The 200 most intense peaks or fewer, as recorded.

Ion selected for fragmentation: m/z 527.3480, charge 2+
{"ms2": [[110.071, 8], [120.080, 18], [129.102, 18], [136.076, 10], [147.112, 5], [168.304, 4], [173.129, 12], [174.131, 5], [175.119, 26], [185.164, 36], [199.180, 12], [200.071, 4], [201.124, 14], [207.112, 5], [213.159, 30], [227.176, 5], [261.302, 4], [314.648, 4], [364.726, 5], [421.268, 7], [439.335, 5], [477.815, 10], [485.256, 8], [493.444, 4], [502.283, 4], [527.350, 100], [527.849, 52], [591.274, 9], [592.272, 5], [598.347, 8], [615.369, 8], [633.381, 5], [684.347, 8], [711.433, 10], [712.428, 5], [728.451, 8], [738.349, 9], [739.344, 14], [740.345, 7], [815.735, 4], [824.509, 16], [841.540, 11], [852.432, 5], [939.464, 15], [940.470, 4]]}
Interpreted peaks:
ion	m/z
y1	175.12
a2	185.16
internal II-28	199.18
b2	213.16
internal II	227.18
y6(2+)	364.73
y7(2+)	421.27
b4	439.34
y8(2+)	477.82
y4-17	485.26
y4	502.28
precursor(2+)	527.35
precursor(2+) 13C	527.85
y5-17	598.35
y5	615.37
y6-17	711.43
y6	728.45
y7-17	824.51
y7	841.54
Proposed sequence: VIIILNGRR
Conf.: 99%
Elemental formula: C47H88N16O11
Explained intensity: 64%
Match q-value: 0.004
Neutral mass: 1052.681 Da
Order not fixed by the main ion series: N6-R8

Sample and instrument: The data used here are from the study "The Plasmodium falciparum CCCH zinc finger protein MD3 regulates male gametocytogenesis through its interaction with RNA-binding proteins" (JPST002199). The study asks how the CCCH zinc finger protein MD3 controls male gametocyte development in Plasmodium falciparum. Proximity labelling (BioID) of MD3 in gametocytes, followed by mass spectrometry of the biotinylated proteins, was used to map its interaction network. BioID proximity labelling in gametocytes, streptavidin enrichment of biotinylated proteins, then LC-MS/MS proteomics. Sample conditions: organism: Plasmodium falciparum. The enzyme used for digestion was trypsin. Precursor fragmentation: HCD.